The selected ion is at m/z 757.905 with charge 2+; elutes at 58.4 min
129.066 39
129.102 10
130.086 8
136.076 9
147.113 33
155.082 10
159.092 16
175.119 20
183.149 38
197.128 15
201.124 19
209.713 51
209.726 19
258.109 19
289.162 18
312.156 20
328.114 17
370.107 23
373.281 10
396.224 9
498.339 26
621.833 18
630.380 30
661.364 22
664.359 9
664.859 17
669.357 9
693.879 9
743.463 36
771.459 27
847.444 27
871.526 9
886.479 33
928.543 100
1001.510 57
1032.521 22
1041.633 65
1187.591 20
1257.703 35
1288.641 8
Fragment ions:
  147.113 y1 +K
  373.281 y3 +LL
  630.380 y5 +QE
  743.463 y6 +I
  871.526 y7 +Q
  928.543 y8 +G
  1041.633 y9 +L
  1257.703 y11 +N(deam)T
  693.879 y12++ +E
  129.066 b2 +GA
  258.109 b3 +E
  129.102 y1-H2O
  130.086 y1-NH3
Possible peptides:
1. GAEN(deam)TLGQIQELLK - 0.98
Modifications: deamidation on N4; Chemical formula: C65H111N17O24; Monoisotopic mass: 1513.7988 Da; Cleavages seen: 9 of 13; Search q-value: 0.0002; Taxon: Synechocystis sp.; Order not fixed by the main ion series: G1-A2, N4-T5, Q10-E11

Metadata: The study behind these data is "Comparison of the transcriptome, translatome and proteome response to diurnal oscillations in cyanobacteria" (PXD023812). The biological material was derived from Synechocystis sp. PCC 6803 substr. GT-I. Experimental condition: strain: PCC 6803 substrain GT-I; material: cells; medium: BG-11; setting: turbidostat photobioreactor, artificial day-night light regime, 7% CO2. The protein sample was treated with trypsin for digestion. Mass spectrometer: Q Exactive HF. Fragmentation method: HCD.